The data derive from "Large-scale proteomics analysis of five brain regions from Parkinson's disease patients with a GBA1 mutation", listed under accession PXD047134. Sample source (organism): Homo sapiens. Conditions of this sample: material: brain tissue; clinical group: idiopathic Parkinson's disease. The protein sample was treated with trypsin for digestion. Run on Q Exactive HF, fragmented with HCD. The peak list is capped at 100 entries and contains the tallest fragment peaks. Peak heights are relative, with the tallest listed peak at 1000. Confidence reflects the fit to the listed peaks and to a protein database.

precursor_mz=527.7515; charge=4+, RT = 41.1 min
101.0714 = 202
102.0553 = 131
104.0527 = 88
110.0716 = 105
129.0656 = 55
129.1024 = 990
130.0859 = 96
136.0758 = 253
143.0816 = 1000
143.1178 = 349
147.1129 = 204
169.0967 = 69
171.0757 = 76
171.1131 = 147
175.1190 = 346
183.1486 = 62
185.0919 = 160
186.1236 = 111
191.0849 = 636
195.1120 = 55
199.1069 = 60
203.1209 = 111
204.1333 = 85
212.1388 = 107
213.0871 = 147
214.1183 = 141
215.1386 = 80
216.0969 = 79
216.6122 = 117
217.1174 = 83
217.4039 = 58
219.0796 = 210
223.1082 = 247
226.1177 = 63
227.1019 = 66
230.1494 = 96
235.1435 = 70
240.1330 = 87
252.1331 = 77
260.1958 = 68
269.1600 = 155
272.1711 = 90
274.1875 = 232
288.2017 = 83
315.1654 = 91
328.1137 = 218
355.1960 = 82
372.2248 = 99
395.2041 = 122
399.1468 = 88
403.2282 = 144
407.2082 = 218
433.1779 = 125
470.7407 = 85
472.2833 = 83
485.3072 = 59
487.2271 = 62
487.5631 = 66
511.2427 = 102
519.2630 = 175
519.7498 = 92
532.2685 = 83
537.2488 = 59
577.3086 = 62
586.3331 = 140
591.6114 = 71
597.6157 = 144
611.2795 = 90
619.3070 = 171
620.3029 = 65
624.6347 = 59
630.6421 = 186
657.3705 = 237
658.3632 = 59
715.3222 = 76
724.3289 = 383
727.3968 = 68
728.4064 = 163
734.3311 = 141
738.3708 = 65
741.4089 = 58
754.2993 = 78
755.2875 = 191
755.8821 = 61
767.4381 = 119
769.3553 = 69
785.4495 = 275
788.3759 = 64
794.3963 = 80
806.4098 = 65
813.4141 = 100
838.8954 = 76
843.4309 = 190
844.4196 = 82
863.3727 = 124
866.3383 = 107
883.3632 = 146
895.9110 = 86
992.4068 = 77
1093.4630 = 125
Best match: SMVNTKPEKTEEDSEEVR
Confidence: 0.99
PTMs: none | Chemical formula: C85H142N24O36S | Mass error: +1.4 ppm | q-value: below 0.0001 | Protein: Hsp90 co-chaperone Cdc37 (CDC37, Q16543) | Location: 127-144 | Precursor neutral mass: 2106.977 Da
Fragment matches: 102.06 -> immonium E, 104.05 -> immonium M, 175.12 -> y1, 191.08 -> a2, 219.08 -> b2, 274.19 -> y2, 315.17 -> internal VNT, 355.20 -> internal KPE, 403.23 -> y3, 532.27 -> y4, 597.62 -> y15(3+), 611.28 -> y10(2+), 619.31 -> y5, 630.64 -> y16(3+), 715.32 -> y12-H2O(2+), 724.33 -> y12(2+), 734.33 -> y6, 788.38 -> y13(2+), 838.90 -> y14(2+), 863.37 -> y7, 895.91 -> y15(2+), 992.41 -> y8, 1093.46 -> y9
Another precursor seems to contribute: DPDAANSPIR/2 at m/z 528.26, with 213.09 -> b2, 288.20 -> y2, 328.11 -> b3, 399.15 -> b4, 472.28 -> y4, 586.33 -> y5, 657.37 -> y6, 728.41 -> y7, 843.43 -> y8